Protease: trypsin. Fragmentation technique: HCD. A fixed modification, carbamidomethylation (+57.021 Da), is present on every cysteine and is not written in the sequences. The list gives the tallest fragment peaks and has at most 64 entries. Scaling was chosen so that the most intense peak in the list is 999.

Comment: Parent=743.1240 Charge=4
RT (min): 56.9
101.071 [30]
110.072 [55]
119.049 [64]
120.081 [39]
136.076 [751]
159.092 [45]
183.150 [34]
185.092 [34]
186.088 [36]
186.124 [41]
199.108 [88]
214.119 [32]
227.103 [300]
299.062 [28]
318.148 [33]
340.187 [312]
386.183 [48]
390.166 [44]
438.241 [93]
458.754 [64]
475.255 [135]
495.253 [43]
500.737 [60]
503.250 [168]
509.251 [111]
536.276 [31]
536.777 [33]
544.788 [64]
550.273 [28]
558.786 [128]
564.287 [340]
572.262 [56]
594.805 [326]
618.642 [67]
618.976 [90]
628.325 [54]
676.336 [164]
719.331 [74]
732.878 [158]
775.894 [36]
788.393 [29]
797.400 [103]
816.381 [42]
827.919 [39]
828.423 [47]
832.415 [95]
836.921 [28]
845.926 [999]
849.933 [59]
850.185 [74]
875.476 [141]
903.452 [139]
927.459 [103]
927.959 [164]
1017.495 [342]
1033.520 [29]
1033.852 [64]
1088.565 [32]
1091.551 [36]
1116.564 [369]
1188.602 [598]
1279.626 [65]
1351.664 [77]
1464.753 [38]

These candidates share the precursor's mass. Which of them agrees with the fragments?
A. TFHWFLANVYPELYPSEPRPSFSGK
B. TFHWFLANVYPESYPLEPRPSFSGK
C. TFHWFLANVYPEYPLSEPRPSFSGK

Best fit: A
For the b and y ions, the match counts are 23 for A, 19 for B and 20 for C.

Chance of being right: 99%
Fragment assignments:
110.072 → Imm-H
120.081 → Imm-F
136.076 → Imm-Y
159.092 → Imm-W
185.092 → internal-PS
186.088 → internal-AN
186.124 → y2-H2O
199.108 → internal-PE-CO
214.119 → internal-NV
227.103 → internal-PE
340.187 → internal-PEL
386.183 → b3
390.166 → internal-YPE
500.737 → b8-NH3 2+
503.250 → internal-YPEL
509.251 → b8 2+
550.273 → b9-NH3 2+
558.786 → b9 2+
564.287 → y15 3+
572.262 → b4
594.805 → y11 2+
618.642 → y16 3+
618.976 → y16 3+ isotope
676.336 → y12 2+
719.331 → b5
732.878 → y13 2+
788.393 → y14-H2O 2+
797.400 → y14 2+
832.415 → b6
836.921 → y15-H2O 2+
845.926 → y15 2+
875.476 → y8
903.452 → b7
927.459 → y16 2+
927.959 → y16 2+ isotope
1017.495 → b8
1088.565 → a9
1091.551 → y10
1116.564 → b9
1188.602 → y11
1279.626 → b10
1351.664 → y12
1464.753 → y13